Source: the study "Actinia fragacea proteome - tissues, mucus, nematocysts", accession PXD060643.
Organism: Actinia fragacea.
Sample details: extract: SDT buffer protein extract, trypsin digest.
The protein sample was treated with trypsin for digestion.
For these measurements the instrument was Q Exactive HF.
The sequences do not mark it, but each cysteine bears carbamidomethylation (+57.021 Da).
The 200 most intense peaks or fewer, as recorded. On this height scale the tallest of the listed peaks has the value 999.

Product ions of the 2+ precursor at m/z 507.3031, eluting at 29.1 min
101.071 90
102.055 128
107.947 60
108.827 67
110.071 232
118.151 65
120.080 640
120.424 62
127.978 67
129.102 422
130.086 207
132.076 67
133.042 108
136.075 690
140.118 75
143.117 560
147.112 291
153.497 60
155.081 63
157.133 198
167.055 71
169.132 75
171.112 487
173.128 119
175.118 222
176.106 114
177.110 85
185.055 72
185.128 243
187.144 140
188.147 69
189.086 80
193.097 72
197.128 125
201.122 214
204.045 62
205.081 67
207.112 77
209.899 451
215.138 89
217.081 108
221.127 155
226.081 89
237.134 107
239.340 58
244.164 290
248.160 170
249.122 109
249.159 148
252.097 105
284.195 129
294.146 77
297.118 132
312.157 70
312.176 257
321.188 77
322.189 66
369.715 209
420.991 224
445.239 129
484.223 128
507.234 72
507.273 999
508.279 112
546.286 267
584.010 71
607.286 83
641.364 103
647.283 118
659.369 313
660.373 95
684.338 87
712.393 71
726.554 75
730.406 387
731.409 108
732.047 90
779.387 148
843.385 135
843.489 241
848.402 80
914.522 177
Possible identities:
* VALALTSNPK [0.99]
Modifications: none; Explained intensity: 31%; Bonds covered: 8 of 9; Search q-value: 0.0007; Protein match: F-actin-uncapping protein LRRC16A-like isoform X1 (LOC116297813, A0A6P8I388); Precursor neutral mass: 1012.592 Da
Assignments: 129.102 = y1-H2O, 130.086 = y1-NH3, 143.117 = a2, 147.112 = y1, 171.112 = b2, 244.164 = y2, 284.195 = b3, 445.239 = y4, 546.286 = y5, 641.364 = y6-H2O, 659.369 = y6, 660.373 = y6 isotope, 712.393 = y7-H2O, 730.406 = y7, 731.409 = y7 isotope, 843.489 = y8, 914.522 = y9